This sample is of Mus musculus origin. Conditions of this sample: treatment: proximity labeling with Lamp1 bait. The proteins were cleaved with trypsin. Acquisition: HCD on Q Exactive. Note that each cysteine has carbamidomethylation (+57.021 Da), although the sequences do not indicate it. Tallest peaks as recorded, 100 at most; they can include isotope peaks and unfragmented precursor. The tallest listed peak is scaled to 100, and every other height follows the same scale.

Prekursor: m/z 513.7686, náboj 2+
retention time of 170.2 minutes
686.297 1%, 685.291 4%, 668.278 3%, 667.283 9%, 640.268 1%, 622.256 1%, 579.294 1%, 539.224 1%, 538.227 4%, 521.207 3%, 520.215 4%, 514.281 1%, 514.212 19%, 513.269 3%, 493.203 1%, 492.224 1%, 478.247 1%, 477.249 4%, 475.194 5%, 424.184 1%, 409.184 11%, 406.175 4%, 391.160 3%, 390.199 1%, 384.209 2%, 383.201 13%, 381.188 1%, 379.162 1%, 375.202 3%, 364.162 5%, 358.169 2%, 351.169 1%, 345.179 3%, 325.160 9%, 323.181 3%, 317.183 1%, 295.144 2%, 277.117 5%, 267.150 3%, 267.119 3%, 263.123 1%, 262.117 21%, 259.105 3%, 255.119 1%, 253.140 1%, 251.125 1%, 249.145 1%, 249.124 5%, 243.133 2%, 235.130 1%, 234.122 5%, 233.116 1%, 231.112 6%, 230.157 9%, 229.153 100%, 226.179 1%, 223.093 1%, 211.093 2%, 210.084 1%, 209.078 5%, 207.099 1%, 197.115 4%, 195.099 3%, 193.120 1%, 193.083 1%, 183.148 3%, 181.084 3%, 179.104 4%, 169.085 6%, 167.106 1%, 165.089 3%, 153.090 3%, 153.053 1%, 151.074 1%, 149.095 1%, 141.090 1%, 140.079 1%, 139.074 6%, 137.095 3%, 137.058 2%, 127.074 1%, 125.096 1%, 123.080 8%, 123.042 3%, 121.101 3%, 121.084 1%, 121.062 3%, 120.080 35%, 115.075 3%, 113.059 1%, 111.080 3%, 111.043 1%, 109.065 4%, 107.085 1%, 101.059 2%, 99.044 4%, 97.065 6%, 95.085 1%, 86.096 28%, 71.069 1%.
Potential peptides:
- EFFNFLPL (confidence 0.95)
Modified residues: none
Theoretical neutral mass: 1025.5222 Da
Error: +0.4 ppm
Share of listed intensity explained: 55%
Bonds covered: 5 of 7
Peptide ends: one end was not made by the enzyme
Order not shown by the fragments: E1-F2, P7-L8
Peak identities: 229.15: y2, 277.12: b2, 424.18: b3, 538.23: b4, 685.29: b5, 259.11: b2-H2O, 406.18: b3-H2O, 520.22: b4-H2O, 667.28: b5-H2O, 249.12: a2, 234.12: internal FN-CO, 262.12: internal FN, 267.15: internal FF-CO, 295.14: internal FF, 375.20: internal NFL, 409.18: internal FFN, 86.10: imm(L/I), 120.08: imm(F), 121.08: imm(F) isotope, 230.16: y2 isotope, 263.12: internal FN isotope, 686.30: b5 isotope